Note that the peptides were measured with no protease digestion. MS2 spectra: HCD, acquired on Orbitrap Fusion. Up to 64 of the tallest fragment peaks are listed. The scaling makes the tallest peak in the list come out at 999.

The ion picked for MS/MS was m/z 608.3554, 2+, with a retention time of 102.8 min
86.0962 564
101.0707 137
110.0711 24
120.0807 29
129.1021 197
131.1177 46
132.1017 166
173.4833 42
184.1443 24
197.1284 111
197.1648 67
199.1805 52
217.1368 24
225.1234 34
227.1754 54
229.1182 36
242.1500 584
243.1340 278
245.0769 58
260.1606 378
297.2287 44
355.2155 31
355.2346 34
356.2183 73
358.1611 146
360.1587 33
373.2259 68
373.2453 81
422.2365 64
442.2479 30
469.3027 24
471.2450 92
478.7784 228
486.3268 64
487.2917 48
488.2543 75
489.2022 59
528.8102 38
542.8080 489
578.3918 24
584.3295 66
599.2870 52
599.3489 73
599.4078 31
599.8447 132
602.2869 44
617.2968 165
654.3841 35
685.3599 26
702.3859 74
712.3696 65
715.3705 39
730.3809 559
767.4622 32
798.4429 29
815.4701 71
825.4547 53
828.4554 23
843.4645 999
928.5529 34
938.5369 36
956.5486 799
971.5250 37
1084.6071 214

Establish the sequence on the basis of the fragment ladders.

For the precursor at m/z 608.3554 in charge state 2+, the neutral mass is 1214.696 Da.

Start at 19.018 (water plus a proton) and follow the y series from the C-terminus:
y1 132.1017: +113.0839 = L/I
y2 260.1606: +128.0589 = Q
y3 373.2453: +113.0847 = L/I
y4 486.3268: +113.0815 = L/I
y5 599.4078: +113.0810 = L/I
From the last y ion to the intact peptide (MH+): 616.30 = a gap, left open

b ladder, read from the N-terminal end, beginning with a proton (1.007):
b ion 373.2259: +372.2186 = a gap, left open
b ion 488.2543: +115.0284 = D
b ion 617.2968: +129.0425 = E
b ion 730.3809: +113.0841 = L/I
b ion 843.4645: +113.0836 = L/I
b ion 956.5486: +113.0841 = L/I
b ion 1084.6071: +128.0585 = Q
From the end of the b ladder to the whole peptide (MH+, less water): 113.09 = L/I

From these steps alone: [372.2186]DELLLQL. Leu and Ile weigh the same, so both are written L.

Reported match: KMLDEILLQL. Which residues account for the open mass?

- KML: calculated 372.220, observed 372.2186
Calculated mass 1214.694 Da; observed 1214.696 Da.

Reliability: 99%
Assigned peaks: 843.46 (b7+); 956.55 (b8+); 242.15 (y2-H2O+); 86.10 (immonium L/I); 730.38 (b6+); 542.81 (b9++); 260.16 (y2+); 243.13 (y2-NH3+); 478.78 (b8++); 1084.61 (b9+); 132.10 (y1+); 617.30 (b5+); 358.16 (internal-LDE); 101.07 (immonium Q); 599.84 (precursor-NH3++); 471.25 (internal-LDEI); 373.25 (y3+); 488.25 (b4+); 702.39 (a6+); 356.22 (y3-NH3+); 599.35 (precursor-H2O++); 815.47 (a7+); 373.23 (b3+); 712.37 (b6-H2O+); 486.33 (y4+); 422.24 (b7++); 489.20 (internal-MLDE); 245.08 (internal-DE); 227.18 (internal-IL); 825.45 (b7-H2O+); 599.29 (b5-H2O+); 199.18 (internal-IL-CO); 938.54 (b8-H2O+); 229.12 (internal-LD); 928.55 (a8+); 355.23 (y3-H2O+); 360.16 (internal-MLD); 599.41 (y5+); 355.22 (b3-H2O+); 469.30 (y4-NH3+)